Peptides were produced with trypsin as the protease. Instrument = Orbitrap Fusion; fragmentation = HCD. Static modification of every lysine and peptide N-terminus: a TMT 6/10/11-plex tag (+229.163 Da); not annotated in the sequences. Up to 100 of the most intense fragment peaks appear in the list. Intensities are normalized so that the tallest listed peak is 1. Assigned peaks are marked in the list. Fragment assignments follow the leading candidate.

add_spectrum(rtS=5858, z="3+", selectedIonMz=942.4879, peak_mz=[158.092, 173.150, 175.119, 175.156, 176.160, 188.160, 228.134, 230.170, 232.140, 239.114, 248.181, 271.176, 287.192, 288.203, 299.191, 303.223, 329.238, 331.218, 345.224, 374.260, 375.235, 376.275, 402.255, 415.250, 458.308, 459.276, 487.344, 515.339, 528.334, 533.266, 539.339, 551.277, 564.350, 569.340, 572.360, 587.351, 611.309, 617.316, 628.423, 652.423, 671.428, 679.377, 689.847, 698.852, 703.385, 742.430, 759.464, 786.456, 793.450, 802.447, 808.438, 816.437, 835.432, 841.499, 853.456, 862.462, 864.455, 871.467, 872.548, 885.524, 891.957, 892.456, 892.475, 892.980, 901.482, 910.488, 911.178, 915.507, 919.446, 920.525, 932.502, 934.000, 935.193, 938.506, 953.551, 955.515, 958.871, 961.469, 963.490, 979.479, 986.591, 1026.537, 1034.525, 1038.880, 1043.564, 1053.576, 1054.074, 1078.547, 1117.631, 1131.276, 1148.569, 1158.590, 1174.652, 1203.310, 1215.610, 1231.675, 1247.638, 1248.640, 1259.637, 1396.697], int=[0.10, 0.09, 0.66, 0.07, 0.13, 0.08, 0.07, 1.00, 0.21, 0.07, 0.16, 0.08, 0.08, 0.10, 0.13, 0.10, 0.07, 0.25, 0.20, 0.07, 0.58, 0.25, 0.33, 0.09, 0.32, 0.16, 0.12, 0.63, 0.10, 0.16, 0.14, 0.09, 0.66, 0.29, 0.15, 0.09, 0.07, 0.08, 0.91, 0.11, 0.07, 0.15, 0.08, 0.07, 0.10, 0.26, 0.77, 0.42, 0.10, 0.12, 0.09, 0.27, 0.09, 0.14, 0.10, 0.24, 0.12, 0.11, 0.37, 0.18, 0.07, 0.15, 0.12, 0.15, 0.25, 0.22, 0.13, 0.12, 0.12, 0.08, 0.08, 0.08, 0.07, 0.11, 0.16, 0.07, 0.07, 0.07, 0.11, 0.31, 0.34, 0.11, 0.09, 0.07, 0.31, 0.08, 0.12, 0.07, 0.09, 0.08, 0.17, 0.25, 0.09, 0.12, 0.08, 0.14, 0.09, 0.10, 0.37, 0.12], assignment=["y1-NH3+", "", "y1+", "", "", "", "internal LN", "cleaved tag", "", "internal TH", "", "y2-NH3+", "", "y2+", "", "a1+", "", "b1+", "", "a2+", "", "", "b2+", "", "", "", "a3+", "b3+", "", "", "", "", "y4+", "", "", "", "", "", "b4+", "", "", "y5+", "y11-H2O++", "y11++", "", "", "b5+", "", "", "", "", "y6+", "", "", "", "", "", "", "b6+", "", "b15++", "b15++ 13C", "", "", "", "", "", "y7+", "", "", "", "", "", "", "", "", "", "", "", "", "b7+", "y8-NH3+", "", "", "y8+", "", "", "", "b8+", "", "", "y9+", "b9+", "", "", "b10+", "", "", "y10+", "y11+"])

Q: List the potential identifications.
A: TAILMLNMGGPTHTDQVHDYLLR, 90%

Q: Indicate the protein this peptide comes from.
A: Ferrochelatase, mitochondrial (FeCh, Q9V9S8), residues 29 to 51.